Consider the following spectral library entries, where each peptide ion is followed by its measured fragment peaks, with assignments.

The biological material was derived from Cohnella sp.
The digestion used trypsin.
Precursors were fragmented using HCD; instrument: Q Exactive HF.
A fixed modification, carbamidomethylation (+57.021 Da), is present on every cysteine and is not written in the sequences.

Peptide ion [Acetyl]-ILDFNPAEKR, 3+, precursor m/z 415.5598
100.112 : 4
104.983 : 7
120.081 : 15 Imm-F
128.107 : 68 a1
129.102 : 5
130.087 : 2
134.981 : 3
134.993 : 100
147.113 : 6
158.118 : 4
175.119 : 7 y1
195.186 : 4
201.123 : 3
215.139 : 3
216.380 : 4
217.097 : 2
223.181 : 3
229.118 : 6
229.170 : 52
235.108 : 17
241.191 : 17 a2
246.180 : 4
251.176 : 3 b2-H2O
257.165 : 67
262.119 : 5
263.102 : 7
269.187 : 4 b2
284.161 : 5
285.160 : 21
300.677 : 14 y5^2
302.172 : 6
303.215 : 10 y2
303.525 : 8
326.674 : 2
333.213 : 9
335.188 : 2
349.182 : 3 y6-NH3^2
357.697 : 8 y6^2
383.229 : 6
384.212 : 15 b3
397.284 : 2
407.246 : 3
431.234 : 6 y7^2
432.258 : 10 y3
446.295 : 2
480.736 : 2
488.746 : 11 y8^2
503.290 : 9 y4
508.288 : 2
529.334 : 2
531.289 : 3 b4
545.289 : 7 y9^2
547.247 : 2
547.346 : 78
547.445 : 3
577.360 : 2
600.346 : 36 y5
645.326 : 4 b5
669.359 : 3
697.362 : 3 y6-NH3
714.388 : 9 y6
861.470 : 3 y7
862.439 : 3
976.479 : 3 y8
ID confidence: probable, 90%